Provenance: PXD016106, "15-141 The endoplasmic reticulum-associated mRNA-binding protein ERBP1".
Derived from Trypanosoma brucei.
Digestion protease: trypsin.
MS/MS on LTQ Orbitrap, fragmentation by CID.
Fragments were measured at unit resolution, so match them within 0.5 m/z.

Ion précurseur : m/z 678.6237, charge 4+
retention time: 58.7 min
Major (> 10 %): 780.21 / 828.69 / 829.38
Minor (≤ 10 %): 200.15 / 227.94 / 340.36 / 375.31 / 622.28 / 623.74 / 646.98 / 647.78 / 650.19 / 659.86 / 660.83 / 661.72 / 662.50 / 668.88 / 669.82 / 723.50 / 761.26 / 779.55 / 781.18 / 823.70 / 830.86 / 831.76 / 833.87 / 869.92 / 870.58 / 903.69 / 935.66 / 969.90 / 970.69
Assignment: NIFGLDLANVNSLNLLHLAPGGHVGR
Estimated confidence: fairly confident
Modified residues: none
Monoisotopic mass: 2710.4667 Da
Neutral mass: 2710.466 Da
Residues whose order the peaks leave open: N1-F3, G4-L5, D6-R26
Fragment annotation: 723.50 y21(3+), 780.21 y23(3+)